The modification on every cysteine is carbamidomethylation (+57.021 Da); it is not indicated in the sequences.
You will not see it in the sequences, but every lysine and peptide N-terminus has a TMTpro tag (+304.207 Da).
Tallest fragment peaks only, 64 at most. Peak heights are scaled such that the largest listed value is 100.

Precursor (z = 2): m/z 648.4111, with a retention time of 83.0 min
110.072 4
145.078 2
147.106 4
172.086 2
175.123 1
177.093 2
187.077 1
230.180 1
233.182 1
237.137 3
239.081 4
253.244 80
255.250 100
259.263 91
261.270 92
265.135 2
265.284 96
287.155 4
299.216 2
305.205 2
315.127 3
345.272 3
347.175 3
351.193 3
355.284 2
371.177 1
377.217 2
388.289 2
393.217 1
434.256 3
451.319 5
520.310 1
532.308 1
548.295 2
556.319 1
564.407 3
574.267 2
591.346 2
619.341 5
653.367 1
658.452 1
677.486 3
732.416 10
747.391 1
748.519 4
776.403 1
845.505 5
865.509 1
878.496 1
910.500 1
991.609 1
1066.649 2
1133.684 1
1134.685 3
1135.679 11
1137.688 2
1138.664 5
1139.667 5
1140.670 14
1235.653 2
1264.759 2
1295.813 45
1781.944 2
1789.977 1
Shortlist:
* EGGALIK 0.55
Precursor neutral mass: 1294.808 Da
Identified fragments: {"434.256": "b1", "451.319": "y1", "520.310": "a3", "548.295": "b3", "564.407": "y2", "619.341": "b4", "677.486": "y3", "732.416": "b5", "748.519": "y4", "845.505": "b6", "1295.813": "prec"}

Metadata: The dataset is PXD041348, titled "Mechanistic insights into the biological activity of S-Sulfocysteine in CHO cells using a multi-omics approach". Biological source: Cricetulus griseus. Recorded for this sample: run type: fraction series; strain: CHO-K1 GS; material: cells; extract: tryptic peptides, high pH reversed-phase fraction; fraction: fraction 3. The proteins underwent trypsin digestion. Instrument for these spectra: timsTOF Pro.